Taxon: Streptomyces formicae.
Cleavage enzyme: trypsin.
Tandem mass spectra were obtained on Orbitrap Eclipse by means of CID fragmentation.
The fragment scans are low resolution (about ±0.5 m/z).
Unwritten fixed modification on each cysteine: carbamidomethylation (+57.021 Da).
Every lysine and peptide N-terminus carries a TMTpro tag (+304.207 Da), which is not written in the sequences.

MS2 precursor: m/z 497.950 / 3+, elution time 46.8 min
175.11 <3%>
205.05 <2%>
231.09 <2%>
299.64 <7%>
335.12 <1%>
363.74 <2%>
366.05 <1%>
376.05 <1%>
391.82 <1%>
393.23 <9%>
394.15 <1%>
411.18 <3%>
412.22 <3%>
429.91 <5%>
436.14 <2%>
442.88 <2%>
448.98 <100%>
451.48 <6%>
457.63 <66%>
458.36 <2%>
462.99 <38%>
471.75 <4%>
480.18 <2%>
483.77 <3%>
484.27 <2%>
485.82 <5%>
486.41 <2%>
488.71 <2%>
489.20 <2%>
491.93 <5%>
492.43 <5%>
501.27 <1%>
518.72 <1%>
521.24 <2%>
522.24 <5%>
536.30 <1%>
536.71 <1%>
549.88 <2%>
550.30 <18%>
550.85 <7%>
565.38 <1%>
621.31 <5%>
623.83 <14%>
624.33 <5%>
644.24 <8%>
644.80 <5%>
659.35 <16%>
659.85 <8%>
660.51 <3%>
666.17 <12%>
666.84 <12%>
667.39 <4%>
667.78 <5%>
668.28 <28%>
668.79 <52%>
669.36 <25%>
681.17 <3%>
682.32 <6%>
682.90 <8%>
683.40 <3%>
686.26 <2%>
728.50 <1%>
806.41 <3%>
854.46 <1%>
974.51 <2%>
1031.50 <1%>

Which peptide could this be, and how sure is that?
{"RGPAGQVEFAR": 0.99}

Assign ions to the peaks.
175.11 (y1) | 393.23 (y3) | 394.15 (y3 isotope) | 485.82 (b7^2+) | 522.24 (y4) | 550.30 (b8^2+) | 621.31 (y5) | 623.83 (b9^2+) | 659.35 (b10^2+) | 668.28 (b4-18) | 686.26 (b4) | 806.41 (y7)

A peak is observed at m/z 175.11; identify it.
The peak at m/z 175.11 is y1: the last residue (R), charge 1+.

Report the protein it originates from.
ThuA domain-containing protein (J4032_13745, A0ABY3WM99), residues 316 to 326 (not unique: other genes encoding it, 1).

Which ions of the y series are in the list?
y1, y3, y4, y5 and y7.

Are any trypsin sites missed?
1, C-terminal to R1.